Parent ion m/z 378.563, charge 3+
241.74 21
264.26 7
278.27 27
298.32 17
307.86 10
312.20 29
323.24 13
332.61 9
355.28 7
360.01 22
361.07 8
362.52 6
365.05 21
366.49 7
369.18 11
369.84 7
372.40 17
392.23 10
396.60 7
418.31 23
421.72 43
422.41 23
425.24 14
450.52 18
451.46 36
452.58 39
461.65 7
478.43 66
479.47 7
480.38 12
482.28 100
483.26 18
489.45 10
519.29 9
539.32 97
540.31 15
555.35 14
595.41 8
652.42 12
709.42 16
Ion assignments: 312.20 y_2+ +HR, 425.24 y_3+ +I, 482.28 y_4+ +G, 241.74 y_4++, 595.41 y_5+ +L, 298.32 y_5++, 392.23 b_1+ +(tmtpro)-S, 539.32 b_2+ +F, 652.42 b_3+ +L, 709.42 b_4+ +G, 355.28 b_4++, 480.38 b_6++ +IH, 483.26 y_4+ isotope, 540.31 b_2+ isotope
Putative IDs:
#1 (tmtpro)-SFLGIHR [very strong]
PTMs: a TMTpro tag on the N-terminus; Elemental formula: C46[13C]7H85N13[15N]2O12; Calculated monoisotopic mass: 1132.6678 Da; Explained intensity: 45%; Bond coverage: 6 of 6; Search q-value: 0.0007; Taxon: Homo sapiens; Order not fixed by the main ion series: none

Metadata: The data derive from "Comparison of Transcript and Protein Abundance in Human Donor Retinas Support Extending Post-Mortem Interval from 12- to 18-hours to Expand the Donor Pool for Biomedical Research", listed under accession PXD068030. Origin (species): Homo sapiens. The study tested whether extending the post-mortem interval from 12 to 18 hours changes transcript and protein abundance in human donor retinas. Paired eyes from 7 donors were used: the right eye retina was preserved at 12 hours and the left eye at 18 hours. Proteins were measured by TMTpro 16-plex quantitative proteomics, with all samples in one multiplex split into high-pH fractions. Experimental condition: material: retina (macular punch inferior to fovea); mixed in multiplex: post-mortem interval 12 h and 18 h, 7 donors; fraction: high pH fraction 31% acetonitrile. Digested with trypsin. Instrument used: Orbitrap Eclipse. Fragmentation used: CID. MS2 resolution: low (0.5 m/z tolerance).